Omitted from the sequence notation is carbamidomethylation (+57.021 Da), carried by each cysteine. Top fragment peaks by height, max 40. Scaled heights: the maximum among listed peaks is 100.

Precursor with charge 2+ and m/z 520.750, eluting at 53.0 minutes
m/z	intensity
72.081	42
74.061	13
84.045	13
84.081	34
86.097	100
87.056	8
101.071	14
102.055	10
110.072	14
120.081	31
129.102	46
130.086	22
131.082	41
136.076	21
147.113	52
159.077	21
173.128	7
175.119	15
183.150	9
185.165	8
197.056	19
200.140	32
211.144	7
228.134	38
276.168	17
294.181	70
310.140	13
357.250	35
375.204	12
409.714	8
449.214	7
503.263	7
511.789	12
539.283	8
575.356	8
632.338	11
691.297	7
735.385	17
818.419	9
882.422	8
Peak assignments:
  84.081 imm(K-NH3)
  86.097 imm(L/I)
  120.081 imm(F)
  129.102 y1-H2O
  130.086 y1-NH3
  131.082 a2
  147.113 y1
  159.077 b2
  357.250 y3
  575.356 y5
  735.385 y6
  818.419 y7-CH4SO
  882.422 y7
Likeliest peptide: SAM[Oxidation]CAFPIK
Confidence in the match: 0.99
Modifications: oxidation on M3 | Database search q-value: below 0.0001 | From protein: Hepatocyte growth factor receptor (MET, P08581) | Position in protein: 360-368 | Organism: Homo sapiens | Precursor neutral mass: 1039.485 Da | Order not fixed by the main ion series: S1-A2, A5-F6, P7-I8

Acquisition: In terms of species, the sample is from Homo sapiens. The sample was digested using trypsin. Tandem mass spectra were obtained on Q Exactive Plus by means of HCD fragmentation.